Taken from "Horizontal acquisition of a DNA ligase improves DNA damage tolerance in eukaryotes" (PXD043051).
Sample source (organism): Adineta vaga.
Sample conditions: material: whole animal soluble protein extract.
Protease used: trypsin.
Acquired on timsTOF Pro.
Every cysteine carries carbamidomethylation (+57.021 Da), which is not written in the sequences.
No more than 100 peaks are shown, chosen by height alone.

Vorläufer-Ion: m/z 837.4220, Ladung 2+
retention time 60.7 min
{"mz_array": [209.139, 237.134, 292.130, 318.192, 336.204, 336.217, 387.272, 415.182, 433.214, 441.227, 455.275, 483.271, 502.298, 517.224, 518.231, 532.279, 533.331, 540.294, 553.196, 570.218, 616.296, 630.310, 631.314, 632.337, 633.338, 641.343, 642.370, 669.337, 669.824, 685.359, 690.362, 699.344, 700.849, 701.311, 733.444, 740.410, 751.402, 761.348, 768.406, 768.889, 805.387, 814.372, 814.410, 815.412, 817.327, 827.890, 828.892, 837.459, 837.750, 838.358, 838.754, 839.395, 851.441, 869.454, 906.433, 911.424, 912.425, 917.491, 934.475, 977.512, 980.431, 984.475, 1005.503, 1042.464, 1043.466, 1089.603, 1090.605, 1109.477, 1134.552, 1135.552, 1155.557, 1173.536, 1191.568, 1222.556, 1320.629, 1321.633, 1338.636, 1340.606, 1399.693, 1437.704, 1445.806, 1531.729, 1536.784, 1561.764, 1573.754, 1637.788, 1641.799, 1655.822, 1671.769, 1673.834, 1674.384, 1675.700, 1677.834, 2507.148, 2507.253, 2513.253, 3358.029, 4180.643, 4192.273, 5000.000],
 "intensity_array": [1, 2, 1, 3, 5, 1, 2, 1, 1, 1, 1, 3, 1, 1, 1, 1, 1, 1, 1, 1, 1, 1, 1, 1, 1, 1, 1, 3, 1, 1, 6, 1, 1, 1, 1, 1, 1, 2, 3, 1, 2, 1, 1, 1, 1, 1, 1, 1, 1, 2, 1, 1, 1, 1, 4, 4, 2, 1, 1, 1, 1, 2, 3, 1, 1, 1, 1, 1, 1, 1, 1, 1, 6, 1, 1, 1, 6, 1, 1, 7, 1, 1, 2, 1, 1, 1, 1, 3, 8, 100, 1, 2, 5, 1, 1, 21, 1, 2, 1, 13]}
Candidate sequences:
1) HVVFGEVTDGMDIVR | 99%
Theoretical neutral mass: 1672.8243 Da; Precursor mass error: +3.1 ppm; Share of listed intensity explained: 64%; Bond coverage: 11 of 14; Measured neutral mass: 1672.829 Da; Order not shown by the fragments: G10-M11, I13-R15
Explained peaks: a2 209.139, b2 237.134, b3-H2O 318.192, b3 336.204, y3 387.272, a4 455.275, b4 483.271, y4 502.298, b5 540.294, a6 641.343, b6 669.337, y12 2+ 669.824, y6 690.362, a7 740.410, b7 768.406, y14 2+ 768.889, y7 805.387, b8-H2O 851.441, b8 869.454, y8 906.433, b9 984.475, y9 1005.503, y10 1134.552, y11 1191.568, y12-H2O 1320.629, y12-H2O 13C 1321.633, y12 1338.636, y13 1437.704, y14 1536.784, p 1673.834